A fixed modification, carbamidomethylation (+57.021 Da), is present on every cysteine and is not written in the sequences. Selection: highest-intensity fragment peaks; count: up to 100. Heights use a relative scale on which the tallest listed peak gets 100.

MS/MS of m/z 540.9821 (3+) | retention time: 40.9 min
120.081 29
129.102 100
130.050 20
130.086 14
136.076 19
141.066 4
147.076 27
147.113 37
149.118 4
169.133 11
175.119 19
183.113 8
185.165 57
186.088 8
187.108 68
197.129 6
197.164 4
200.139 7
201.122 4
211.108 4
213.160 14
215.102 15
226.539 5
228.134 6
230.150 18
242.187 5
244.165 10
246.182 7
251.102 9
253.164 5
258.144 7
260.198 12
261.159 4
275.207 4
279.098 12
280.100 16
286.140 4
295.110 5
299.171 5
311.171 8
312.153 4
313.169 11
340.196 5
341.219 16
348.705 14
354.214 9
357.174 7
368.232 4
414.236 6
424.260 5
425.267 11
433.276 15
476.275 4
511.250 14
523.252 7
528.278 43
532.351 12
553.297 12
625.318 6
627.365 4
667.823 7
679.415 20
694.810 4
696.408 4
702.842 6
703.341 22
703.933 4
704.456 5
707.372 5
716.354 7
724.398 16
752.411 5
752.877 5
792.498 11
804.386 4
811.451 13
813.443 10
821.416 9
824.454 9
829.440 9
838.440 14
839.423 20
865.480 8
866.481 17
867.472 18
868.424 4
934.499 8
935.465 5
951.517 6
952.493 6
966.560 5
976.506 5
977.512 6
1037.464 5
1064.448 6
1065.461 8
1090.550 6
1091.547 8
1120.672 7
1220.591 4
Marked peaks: [(147.113, "y1 +K"), (275.207, "y2 +K"), (433.276, "y4 +GT"), (532.351, "y5 +V"), (679.415, "y6 +F"), (792.498, "y7 +L"), (1120.672, "y11"), (215.102, "b2 +DV"), (286.140, "b3 +A"), (716.354, "b8"), (829.440, "b9 +I"), (129.102, "y1-H2O"), (130.086, "y1-NH3"), (187.108, "a2"), (258.144, "a3"), (120.081, "imm. F")]
Top hit: DVASKGGTILFVGTKK
P(correct): 99%
Modifications: none
Precursor error: -0.1 ppm
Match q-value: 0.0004
Precursor neutral mass: 1619.924 Da

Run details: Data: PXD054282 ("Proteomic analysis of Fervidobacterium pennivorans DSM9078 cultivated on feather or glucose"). Sample from Fervidobacterium pennivorans DSM 9078. The sample: strain: DSM 9078; genome: CP003260. The protease used was trypsin. The instrument was Orbitrap Exploris 480.